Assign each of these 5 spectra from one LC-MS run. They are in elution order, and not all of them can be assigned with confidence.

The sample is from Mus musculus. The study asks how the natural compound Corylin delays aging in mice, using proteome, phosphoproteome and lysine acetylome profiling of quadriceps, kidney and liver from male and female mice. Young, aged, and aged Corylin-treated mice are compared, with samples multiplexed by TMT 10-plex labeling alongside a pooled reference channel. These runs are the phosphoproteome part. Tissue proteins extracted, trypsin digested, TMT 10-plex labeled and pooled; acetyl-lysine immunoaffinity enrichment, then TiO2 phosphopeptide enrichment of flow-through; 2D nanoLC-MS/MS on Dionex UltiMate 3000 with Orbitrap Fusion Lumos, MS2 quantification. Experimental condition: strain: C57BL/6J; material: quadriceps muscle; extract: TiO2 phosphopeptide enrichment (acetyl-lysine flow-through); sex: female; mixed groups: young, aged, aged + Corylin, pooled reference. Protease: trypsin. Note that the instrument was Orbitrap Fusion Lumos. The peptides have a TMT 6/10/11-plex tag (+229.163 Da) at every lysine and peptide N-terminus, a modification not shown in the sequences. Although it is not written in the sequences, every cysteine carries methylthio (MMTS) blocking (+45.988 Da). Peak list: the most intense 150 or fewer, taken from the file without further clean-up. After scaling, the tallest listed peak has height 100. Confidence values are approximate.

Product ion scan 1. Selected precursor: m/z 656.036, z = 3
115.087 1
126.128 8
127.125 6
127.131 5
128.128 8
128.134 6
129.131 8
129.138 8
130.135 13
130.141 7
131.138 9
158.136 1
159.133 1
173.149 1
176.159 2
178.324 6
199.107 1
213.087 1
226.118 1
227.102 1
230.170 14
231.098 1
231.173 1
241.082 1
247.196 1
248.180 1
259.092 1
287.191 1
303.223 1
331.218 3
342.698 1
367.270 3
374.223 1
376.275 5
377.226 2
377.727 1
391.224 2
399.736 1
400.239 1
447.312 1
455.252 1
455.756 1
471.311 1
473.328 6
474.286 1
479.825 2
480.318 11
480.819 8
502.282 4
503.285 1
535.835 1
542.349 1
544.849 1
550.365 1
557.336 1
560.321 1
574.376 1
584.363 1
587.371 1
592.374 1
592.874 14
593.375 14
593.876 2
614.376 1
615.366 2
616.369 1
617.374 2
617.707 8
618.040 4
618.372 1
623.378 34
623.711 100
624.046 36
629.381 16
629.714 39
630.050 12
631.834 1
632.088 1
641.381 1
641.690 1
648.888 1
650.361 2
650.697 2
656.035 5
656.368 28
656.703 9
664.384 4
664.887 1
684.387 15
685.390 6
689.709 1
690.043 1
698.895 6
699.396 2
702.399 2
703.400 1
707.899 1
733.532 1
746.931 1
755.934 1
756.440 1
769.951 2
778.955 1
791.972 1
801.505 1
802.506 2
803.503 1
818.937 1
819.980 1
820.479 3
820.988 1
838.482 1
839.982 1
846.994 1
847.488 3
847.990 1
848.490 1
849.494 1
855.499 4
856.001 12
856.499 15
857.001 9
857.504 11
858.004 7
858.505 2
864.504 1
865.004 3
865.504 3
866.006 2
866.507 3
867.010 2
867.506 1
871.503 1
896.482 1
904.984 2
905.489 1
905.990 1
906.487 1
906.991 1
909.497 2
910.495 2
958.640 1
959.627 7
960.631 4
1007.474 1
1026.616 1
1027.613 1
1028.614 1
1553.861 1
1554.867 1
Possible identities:
1. GSQLS[+79.9663]PQPQ[+0.9840]KK (0.90)
Precursor neutral mass: 1965.086 Da
Peak labels: {"126.128": "tag reporter", "127.125": "tag reporter", "127.131": "tag reporter", "128.128": "tag reporter", "128.134": "tag reporter", "129.131": "tag reporter", "129.138": "tag reporter", "130.135": "tag reporter", "130.141": "tag reporter", "131.138": "tag reporter", "230.170": "whole tag", "231.173": "whole tag isotope", "287.191": "b1", "367.270": "y2^2", "374.223": "b2", "376.275": "y1", "474.286": "a3", "480.318": "y4^2", "480.819": "y4^2 isotope", "502.282": "b3", "503.285": "b3 isotope", "535.835": "y5-17^2", "584.363": "y6-17^2", "587.371": "a4", "592.874": "y6^2", "593.375": "y6^2 isotope", "593.876": "y6^2 2nd isotope", "615.366": "b4", "616.369": "b4 isotope", "623.378": "p-98^3", "650.361": "p-17^3", "650.697": "p-17^3 isotope", "656.035": "p^3", "684.387": "b5-98", "685.390": "b5-98 isotope", "733.532": "y2", "746.931": "b10-98^2", "909.497": "b7-98", "910.495": "b7-98 isotope", "959.627": "y4", "960.631": "y4 isotope", "1007.474": "b7"}

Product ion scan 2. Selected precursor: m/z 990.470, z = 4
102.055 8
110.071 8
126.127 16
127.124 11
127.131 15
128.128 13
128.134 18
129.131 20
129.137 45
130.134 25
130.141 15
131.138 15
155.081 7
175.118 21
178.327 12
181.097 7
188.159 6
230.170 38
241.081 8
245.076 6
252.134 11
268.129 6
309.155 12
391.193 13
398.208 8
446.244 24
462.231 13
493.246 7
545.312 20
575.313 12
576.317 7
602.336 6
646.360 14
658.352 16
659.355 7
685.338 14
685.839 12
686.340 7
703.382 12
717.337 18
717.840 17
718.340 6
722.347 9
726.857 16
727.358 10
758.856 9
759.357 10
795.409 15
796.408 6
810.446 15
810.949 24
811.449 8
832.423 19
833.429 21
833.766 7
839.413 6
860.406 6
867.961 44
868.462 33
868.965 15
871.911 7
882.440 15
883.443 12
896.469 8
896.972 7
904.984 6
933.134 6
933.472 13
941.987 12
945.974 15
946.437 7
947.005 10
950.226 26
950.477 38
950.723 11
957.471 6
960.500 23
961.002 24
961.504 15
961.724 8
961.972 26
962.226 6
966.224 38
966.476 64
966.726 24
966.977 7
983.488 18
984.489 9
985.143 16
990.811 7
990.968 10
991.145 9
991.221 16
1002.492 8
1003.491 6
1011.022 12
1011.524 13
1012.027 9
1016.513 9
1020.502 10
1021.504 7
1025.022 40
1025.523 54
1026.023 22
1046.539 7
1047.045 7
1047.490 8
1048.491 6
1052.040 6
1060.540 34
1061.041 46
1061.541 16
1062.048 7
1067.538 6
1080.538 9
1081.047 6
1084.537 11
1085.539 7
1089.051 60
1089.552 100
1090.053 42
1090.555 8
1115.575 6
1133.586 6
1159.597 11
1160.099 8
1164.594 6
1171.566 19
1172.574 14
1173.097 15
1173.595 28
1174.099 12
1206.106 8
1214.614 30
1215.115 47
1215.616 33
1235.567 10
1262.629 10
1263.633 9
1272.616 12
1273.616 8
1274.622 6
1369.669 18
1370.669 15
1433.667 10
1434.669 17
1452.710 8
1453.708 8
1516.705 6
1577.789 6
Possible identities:
1. SEVTGETSLEKN[+0.9840]GQEAGPAT[+79.9663]PTSTTSHM[+15.9949]LASER (0.90)
Precursor neutral mass: 3957.851 Da
Peak labels: {"102.055": "imm(E)", "110.071": "imm(H)", "126.127": "tag reporter", "127.124": "tag reporter", "127.131": "tag reporter", "128.128": "tag reporter", "128.134": "tag reporter", "129.131": "tag reporter", "129.137": "tag reporter", "130.134": "tag reporter", "130.141": "tag reporter", "131.138": "tag reporter", "155.081": "GP internal", "175.118": "y1", "230.170": "whole tag", "391.193": "y3", "446.244": "b2", "462.231": "y4", "545.312": "b3", "575.313": "y5", "576.317": "y5 isotope", "602.336": "EKN[+0.9840] internal", "646.360": "b4", "658.352": "y6-64", "659.355": "EKN[+0.9840]G internal", "685.338": "y13-64^2", "685.839": "y13-64^2 isotope", "686.340": "y13-64^2 2nd isotope", "703.382": "b5", "717.337": "y13^2", "717.840": "y13^2 isotope", "718.340": "y13^2 2nd isotope", "722.347": "y6", "758.856": "y14-98^2", "759.357": "y14-98^2 isotope", "795.409": "y7-64", "796.408": "y7-64 isotope", "810.446": "b11^2", "810.949": "b11^2 isotope", "811.449": "b11^2 2nd isotope", "832.423": "b6", "867.961": "b12^2", "868.462": "b12^2 isotope", "868.965": "b12^2 2nd isotope", "882.440": "y8-64", "883.443": "y8-64 isotope", "896.469": "b13^2", "896.972": "b13^2 isotope", "933.472": "b7", "946.437": "y8", "960.500": "b14^2", "961.002": "b14^2 isotope", "961.504": "b14^2 2nd isotope", "983.488": "y9-64", "984.489": "y9-64 isotope", "1002.492": "b8-18", "1003.491": "b8-18 isotope", "1016.513": "b15-17^2", "1020.502": "b8", "1021.504": "b8 isotope", "1025.022": "b15^2", "1025.523": "b15^2 isotope", "1026.023": "b15^2 2nd isotope", "1047.490": "y9", "1048.491": "y9 isotope", "1060.540": "b16^2", "1061.041": "b16^2 isotope", "1061.541": "b16^2 2nd isotope", "1062.048": "b16^2 3rd isotope", "1080.538": "b17-17^2", "1081.047": "b17-17^2 isotope", "1084.537": "y10-64", "1085.539": "y10-64 isotope", "1089.051": "b17^2", "1089.552": "b17^2 isotope", "1090.053": "b17^2 2nd isotope", "1090.555": "b17^2 3rd isotope", "1115.575": "b9-18", "1133.586": "b9", "1171.566": "y11-64", "1172.574": "y11-64 isotope", "1173.097": "b19^2", "1173.595": "b19^2 isotope", "1174.099": "b19^2 2nd isotope", "1214.614": "b20-98^2", "1215.115": "b20-98^2 isotope", "1215.616": "b20-98^2 2nd isotope", "1235.567": "y11", "1262.629": "b10", "1263.633": "b10 isotope", "1272.616": "y12-64", "1273.616": "y12-64 isotope", "1274.622": "y12-64 2nd isotope", "1369.669": "y13-64", "1370.669": "y13-64 isotope", "1433.667": "y13", "1434.669": "y13 isotope", "1516.705": "y14-98"}

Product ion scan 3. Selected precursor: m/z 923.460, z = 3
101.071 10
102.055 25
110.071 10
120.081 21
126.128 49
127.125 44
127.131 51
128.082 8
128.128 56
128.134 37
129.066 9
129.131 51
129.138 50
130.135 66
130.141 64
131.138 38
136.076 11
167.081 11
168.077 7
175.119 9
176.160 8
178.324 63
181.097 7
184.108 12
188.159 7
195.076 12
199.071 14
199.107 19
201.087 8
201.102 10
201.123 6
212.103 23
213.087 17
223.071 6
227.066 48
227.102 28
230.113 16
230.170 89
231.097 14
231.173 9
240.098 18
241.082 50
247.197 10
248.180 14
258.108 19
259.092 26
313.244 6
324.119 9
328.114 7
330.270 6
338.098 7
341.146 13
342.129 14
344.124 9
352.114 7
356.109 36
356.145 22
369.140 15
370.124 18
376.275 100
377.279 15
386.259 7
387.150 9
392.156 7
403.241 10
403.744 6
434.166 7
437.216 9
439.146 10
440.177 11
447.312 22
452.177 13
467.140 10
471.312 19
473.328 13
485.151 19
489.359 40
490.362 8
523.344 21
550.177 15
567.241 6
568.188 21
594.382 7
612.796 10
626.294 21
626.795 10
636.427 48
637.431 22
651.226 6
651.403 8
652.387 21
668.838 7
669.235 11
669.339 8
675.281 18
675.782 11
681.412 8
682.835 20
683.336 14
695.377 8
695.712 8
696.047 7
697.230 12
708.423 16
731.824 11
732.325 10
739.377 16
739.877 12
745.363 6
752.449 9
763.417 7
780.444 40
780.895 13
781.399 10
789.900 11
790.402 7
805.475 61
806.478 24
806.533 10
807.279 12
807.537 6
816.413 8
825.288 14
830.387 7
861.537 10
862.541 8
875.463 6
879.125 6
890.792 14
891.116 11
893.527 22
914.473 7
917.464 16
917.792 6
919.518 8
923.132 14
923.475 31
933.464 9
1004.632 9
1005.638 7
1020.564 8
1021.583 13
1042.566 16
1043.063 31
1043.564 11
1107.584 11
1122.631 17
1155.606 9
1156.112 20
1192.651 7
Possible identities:
1. DS[+79.9663]SRTDSGAYILTATNPGGFAK at M+1 (0.40)
2. DSS[+79.9663]RTDSGAYILTATNPGGFAK at M+1 (0.35)
3. DSSRT[+79.9663]DSGAYILTATNPGGFAK at M+1 (0.20)
The site of the modification is ambiguous.
Precursor neutral mass: 2767.358 Da (M+1 peak)
Peak labels (first sequence): {"120.081": "imm(F)", "126.128": "tag reporter", "127.125": "tag reporter", "127.131": "tag reporter", "128.128": "tag reporter", "128.134": "tag reporter", "129.131": "tag reporter", "129.138": "tag reporter", "130.135": "tag reporter", "130.141": "tag reporter", "131.138": "tag reporter", "136.076": "imm(Y)", "212.103": "PGG internal", "230.170": "whole tag", "231.173": "whole tag isotope", "376.275": "y1", "377.279": "y1 isotope", "403.241": "y6^2", "403.744": "y6^2 isotope", "437.216": "b6-98^2", "447.312": "y2", "594.382": "y3", "626.294": "b10-98^2", "626.795": "b10-98^2 isotope", "651.403": "y4", "675.281": "b10^2", "675.782": "b10^2 isotope", "682.835": "b11-98^2", "683.336": "b11-98^2 isotope", "708.423": "y5", "731.824": "b11^2", "732.325": "b11^2 isotope", "739.377": "b12-98^2", "739.877": "b12-98^2 isotope", "789.900": "b13-98^2", "790.402": "b13-98^2 isotope", "805.475": "y6", "806.478": "y6 isotope", "919.518": "y7", "923.132": "p^3", "923.475": "p^3 isotope", "1020.564": "y8", "1192.651": "y10"}

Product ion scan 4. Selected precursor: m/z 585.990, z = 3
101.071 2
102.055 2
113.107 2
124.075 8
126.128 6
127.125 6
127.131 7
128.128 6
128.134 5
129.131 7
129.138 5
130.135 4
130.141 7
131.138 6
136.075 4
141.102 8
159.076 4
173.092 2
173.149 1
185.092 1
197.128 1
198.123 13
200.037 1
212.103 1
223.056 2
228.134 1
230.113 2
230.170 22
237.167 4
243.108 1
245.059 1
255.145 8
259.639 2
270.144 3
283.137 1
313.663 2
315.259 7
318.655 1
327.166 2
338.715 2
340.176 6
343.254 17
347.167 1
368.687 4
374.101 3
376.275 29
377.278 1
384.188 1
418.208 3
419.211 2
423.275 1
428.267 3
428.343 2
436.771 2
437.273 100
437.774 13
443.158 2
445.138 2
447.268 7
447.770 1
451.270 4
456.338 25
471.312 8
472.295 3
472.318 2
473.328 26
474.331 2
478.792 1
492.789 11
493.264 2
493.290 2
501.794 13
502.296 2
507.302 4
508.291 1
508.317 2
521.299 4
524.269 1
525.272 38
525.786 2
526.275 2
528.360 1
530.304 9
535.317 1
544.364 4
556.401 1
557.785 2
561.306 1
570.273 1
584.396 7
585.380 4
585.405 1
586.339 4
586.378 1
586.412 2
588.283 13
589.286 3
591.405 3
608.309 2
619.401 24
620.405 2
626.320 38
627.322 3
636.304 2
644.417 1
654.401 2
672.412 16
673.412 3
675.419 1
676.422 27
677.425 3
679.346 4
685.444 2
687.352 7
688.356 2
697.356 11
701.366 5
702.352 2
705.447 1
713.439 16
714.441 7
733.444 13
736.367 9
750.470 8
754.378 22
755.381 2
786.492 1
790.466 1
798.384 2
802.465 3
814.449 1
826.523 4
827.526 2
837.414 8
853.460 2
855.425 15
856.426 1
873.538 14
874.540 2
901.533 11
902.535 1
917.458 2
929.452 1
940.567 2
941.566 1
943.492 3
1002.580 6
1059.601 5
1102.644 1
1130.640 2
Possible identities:
1. IIYGGS[-18.0106]VTGATCK (0.90)
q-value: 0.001
Precursor neutral mass: 1754.948 Da
Peak labels: {"126.128": "tag reporter", "127.125": "tag reporter", "127.131": "tag reporter", "128.128": "tag reporter", "128.134": "tag reporter", "129.131": "tag reporter", "129.138": "tag reporter", "130.135": "tag reporter", "130.141": "tag reporter", "131.138": "tag reporter", "136.075": "imm(Y)", "159.076": "TG internal", "173.092": "AT internal", "212.103": "TGA-18 internal", "230.113": "TGA internal", "230.170": "whole tag", "270.144": "S[-18.0106]VT internal", "283.137": "GGS[-18.0106]V internal", "313.663": "y3^2", "315.259": "a1", "327.166": "GS[-18.0106]VT internal", "340.176": "y4-18^2", "343.254": "b1", "368.687": "y5-18^2", "376.275": "y1", "377.278": "y1 isotope", "428.343": "a2", "456.338": "b2", "525.272": "y2", "526.275": "y2 isotope", "591.405": "a3", "608.309": "y3-18", "619.401": "b3", "620.405": "b3 isotope", "626.320": "y3", "627.322": "y3 isotope", "676.422": "b4", "677.425": "b4 isotope", "679.346": "y4-18", "697.356": "y4", "705.447": "a5", "733.444": "b5", "736.367": "y5-18", "754.378": "y5", "755.381": "y5 isotope", "802.465": "b6", "837.414": "y6-18", "855.425": "y6", "856.426": "y6 isotope", "873.538": "a7", "874.540": "a7 isotope", "901.533": "b7", "902.535": "b7 isotope", "1002.580": "b8", "1059.601": "b9", "1102.644": "a10", "1130.640": "b10"}

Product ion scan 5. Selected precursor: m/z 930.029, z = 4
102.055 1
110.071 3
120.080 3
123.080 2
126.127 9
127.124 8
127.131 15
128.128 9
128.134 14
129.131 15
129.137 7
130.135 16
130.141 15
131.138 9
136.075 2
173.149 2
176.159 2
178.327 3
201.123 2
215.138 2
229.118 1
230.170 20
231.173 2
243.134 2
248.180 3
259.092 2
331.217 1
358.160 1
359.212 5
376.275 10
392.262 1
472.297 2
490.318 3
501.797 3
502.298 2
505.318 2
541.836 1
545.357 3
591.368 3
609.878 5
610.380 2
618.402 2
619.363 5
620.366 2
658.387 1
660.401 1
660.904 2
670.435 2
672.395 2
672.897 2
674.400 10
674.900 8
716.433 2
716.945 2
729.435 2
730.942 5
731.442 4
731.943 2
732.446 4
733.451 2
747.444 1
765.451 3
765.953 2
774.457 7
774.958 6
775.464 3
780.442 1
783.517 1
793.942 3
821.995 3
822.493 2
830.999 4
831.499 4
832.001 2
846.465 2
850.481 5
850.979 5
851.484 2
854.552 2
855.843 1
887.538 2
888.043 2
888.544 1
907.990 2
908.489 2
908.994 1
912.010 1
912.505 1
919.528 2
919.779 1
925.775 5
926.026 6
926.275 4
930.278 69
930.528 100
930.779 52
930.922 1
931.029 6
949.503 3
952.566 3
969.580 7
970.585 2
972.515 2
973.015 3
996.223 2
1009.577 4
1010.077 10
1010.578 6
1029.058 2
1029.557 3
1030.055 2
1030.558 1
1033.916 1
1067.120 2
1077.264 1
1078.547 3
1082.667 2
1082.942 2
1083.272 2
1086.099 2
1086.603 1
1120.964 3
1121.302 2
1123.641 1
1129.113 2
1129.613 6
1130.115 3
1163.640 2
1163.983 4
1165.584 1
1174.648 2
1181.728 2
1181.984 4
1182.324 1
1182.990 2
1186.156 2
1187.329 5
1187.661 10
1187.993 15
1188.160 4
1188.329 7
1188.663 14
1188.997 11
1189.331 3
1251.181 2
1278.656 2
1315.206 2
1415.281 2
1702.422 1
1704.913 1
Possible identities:
1. ELFLKEEISLLEDLN[+0.9840]QVIENRLENK (0.60)
2. ELFLKEEISLLEDLNQ[+0.9840]VIENRLENK (0.35)
The site of the modification is ambiguous.
Precursor neutral mass: 3716.087 Da
Peak labels (first sequence): {"102.055": "imm(E)", "120.080": "imm(F)", "126.127": "tag reporter", "127.124": "tag reporter", "127.131": "tag reporter", "128.128": "tag reporter", "128.134": "tag reporter", "129.131": "tag reporter", "129.137": "tag reporter", "130.135": "tag reporter", "130.141": "tag reporter", "131.138": "tag reporter", "201.123": "IS internal", "215.138": "EI-28 internal", "229.118": "DL internal", "230.170": "whole tag", "231.173": "whole tag isotope", "243.134": "EI internal", "259.092": "EE internal", "331.217": "a1", "358.160": "LED internal", "359.212": "b1", "376.275": "y1", "472.297": "b2", "490.318": "y2", "501.797": "y6^2", "502.298": "y6^2 isotope", "545.357": "b5^2", "591.368": "a3", "609.878": "b6^2", "610.380": "b6^2 isotope", "619.363": "b3", "620.366": "b3 isotope", "672.395": "y9^2", "672.897": "y9^2 isotope", "674.400": "b7^2", "674.900": "b7^2 isotope", "729.435": "LKEE internal", "730.942": "b8^2", "731.442": "b8^2 isotope", "731.943": "b8^2 2nd isotope", "732.446": "b4", "733.451": "b4 isotope", "765.451": "b9-18^2", "765.953": "b9-18^2 isotope", "774.457": "b9^2", "774.958": "b9^2 isotope", "775.464": "b9^2 2nd isotope", "793.942": "y11^2", "821.995": "b10-18^2", "822.493": "b10-18^2 isotope", "830.999": "b10^2", "831.499": "b10^2 isotope", "832.001": "b10^2 2nd isotope", "850.481": "y12^2", "850.979": "y12^2 isotope", "851.484": "y12^2 2nd isotope", "887.538": "b11^2", "888.043": "b11^2 isotope", "888.544": "b11^2 2nd isotope", "907.990": "y13^2", "908.489": "y13^2 isotope", "908.994": "y13^2 2nd isotope", "925.775": "p-17^4", "926.026": "p-17^4 isotope", "926.275": "p-17^4 2nd isotope", "972.515": "y14^2", "973.015": "y14^2 isotope", "1009.577": "b13^2", "1029.058": "y15^2", "1029.557": "y15^2 isotope", "1030.055": "y15^2 2nd isotope", "1030.558": "y15^2 3rd isotope", "1123.641": "b15^2", "1129.113": "y17^2", "1129.613": "y17^2 isotope", "1130.115": "y17^2 2nd isotope", "1415.281": "b20^2"}